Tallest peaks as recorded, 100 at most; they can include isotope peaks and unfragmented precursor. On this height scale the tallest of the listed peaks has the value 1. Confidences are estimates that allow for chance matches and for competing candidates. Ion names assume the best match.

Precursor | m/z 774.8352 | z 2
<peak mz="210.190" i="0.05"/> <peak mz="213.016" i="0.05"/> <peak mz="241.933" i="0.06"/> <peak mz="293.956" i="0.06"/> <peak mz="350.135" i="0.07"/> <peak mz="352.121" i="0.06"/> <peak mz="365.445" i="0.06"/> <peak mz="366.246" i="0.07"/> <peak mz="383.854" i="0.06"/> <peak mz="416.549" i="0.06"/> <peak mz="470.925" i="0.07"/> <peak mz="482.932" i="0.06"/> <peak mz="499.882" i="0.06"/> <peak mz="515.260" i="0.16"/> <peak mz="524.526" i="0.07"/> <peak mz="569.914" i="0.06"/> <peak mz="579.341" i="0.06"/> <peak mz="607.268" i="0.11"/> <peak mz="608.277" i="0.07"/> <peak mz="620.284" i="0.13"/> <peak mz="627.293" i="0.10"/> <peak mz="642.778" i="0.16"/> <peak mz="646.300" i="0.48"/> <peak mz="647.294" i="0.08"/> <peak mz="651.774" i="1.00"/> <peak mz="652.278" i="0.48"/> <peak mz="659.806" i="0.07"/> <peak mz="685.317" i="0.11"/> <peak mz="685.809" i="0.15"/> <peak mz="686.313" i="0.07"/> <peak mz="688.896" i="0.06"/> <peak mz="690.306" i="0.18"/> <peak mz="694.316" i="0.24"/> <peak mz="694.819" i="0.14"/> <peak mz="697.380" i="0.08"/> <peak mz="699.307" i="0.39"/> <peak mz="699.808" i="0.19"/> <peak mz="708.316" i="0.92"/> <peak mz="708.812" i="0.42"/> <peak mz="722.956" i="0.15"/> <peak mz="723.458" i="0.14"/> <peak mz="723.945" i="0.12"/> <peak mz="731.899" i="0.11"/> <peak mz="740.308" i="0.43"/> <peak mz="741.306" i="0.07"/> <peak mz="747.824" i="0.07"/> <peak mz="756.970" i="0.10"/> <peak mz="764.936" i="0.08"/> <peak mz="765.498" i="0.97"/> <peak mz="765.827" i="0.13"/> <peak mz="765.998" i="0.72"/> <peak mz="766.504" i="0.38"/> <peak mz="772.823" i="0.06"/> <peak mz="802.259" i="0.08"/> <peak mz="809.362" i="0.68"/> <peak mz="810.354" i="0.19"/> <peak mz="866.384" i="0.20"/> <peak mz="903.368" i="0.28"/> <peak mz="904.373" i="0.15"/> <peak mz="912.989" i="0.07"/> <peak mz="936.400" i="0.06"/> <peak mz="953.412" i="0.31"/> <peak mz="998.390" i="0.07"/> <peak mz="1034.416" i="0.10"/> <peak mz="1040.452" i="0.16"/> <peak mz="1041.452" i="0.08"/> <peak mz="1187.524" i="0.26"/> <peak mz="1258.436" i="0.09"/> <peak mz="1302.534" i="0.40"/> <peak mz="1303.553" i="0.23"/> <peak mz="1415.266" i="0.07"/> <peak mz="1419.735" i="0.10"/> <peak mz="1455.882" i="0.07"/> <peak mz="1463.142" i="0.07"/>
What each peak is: 740.308 is y7 | 903.368 is y8 | 1034.416 is y9 | 515.260 is b5 | 646.300 is b6 | 809.362 is b7 | 866.384 is b8 | 953.412 is b9 | 1040.452 is b10 | 1187.524 is b11 | 1302.534 is b12 | 651.774 is b12²⁺ | 708.316 is b13²⁺ | 936.400 is b9-NH3 | 642.778 is b12-H2O²⁺ | 699.307 is b13-H2O²⁺ | 765.827 is precursor-H2O²⁺ | 350.135 is int SFD | 652.278 is b12²⁺ 13C | 699.808 is b13-H2O²⁺ 13C | 708.812 is b13²⁺ 13C | 741.306 is y7 13C | 904.373 is y8 13C | 1041.452 is b10 13C
Rank 1: RSAAEMYGSSFDLD, probability 99%
Modified residues: none | Elemental formula: C65H97N17O25S | Share of listed intensity explained: 54% | Observed mass: 1547.656 Da

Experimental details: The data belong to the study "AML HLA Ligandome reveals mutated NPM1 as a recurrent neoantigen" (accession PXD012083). Species sampled: Homo sapiens. Sample details: material: peripheral blood mononuclear cells; clinical group: acute myeloid leukemia; extract: HLA-bound peptides (immunoprecipitation). Data were acquired on peptides that had not been treated with a protease. Note that fragmentation was by CID.